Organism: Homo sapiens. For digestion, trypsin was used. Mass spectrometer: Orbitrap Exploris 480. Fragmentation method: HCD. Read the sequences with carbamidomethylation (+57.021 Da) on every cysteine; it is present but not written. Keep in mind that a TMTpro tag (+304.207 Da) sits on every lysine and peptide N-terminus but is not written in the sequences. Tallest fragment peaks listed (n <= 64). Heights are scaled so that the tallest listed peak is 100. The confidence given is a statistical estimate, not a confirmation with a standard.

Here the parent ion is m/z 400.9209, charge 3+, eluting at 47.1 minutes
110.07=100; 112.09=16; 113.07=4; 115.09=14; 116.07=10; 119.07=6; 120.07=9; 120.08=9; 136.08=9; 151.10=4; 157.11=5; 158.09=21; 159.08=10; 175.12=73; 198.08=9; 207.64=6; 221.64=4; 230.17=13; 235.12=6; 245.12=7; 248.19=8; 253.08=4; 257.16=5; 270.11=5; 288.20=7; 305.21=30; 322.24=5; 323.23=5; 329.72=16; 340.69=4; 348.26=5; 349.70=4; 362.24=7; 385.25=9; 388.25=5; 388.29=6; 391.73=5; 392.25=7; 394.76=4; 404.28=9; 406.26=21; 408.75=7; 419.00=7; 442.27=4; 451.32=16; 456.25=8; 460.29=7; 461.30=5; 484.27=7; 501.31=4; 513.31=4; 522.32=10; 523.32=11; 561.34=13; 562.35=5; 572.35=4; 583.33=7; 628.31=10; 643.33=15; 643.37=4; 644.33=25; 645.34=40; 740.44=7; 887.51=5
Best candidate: RQVQPLR (confidence 98%)
Chemical formula: C46[13C]7H94N16[15N]2O13
Calculated mass: 1199.7423 Da
Mass error: -1.2 ppm
Intensity explained: 26%
Protein: Coiled-coil domain-containing protein 127 (CCDC127, Q96BQ5)
Residues: 132-138
Protein's organism: Homo sapiens
Measured neutral mass: 1199.741 Da
Residues whose order the peaks leave open: Q2-V3
Identified fragments: [(175.12, "y1"), (288.20, "y2"), (385.25, "y3"), (513.31, "y4"), (257.16, "y4(2+)"), (740.44, "y6"), (408.75, "b4(2+)"), (157.11, "y1-H2O"), (158.09, "y1-NH3"), (572.35, "b2-NH3"), (112.09, "imm R-NH3"), (305.21, "intact tag")]